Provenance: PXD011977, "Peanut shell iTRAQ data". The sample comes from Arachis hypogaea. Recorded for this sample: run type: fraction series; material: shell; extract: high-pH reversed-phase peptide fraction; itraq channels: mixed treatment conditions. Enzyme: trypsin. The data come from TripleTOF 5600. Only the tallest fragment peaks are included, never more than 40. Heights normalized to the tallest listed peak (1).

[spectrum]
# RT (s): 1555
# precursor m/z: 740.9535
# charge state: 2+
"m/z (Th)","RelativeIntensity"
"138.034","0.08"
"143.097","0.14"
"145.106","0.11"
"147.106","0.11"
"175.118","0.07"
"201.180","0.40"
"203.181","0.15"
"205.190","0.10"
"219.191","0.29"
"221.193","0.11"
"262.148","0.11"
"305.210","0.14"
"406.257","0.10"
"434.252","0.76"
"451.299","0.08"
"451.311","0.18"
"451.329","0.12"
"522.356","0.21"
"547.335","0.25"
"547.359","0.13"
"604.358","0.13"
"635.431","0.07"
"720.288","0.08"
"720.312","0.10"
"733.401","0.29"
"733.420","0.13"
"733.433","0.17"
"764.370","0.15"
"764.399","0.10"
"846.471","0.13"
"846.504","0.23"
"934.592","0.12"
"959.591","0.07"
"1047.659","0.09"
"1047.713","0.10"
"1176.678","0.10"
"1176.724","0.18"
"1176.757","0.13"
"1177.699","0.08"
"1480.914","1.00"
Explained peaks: y1 +K[iTRAQ8plex] = 451.31, y2 +A = 522.36, y3 +I = 635.43, y6 +GEL = 934.59, y7 +I = 1047.66, b1 +[iTRAQ8plex]-E = 434.25, b2 +I = 547.34, b3 +G = 604.36, b4 +E = 733.40, b5 +L = 846.47, a1 = 406.26, precursor = 1480.91, cleaved tag = 305.21
Candidate: [iTRAQ8plex]-EIGELIAK[iTRAQ8plex] (secure, 99%)
PTMs: an iTRAQ 8-plex tag on the N-terminus and an iTRAQ 8-plex tag on K8; Calculated monoisotopic mass: 1479.9122 Da; Measured neutral mass: 1479.892 Da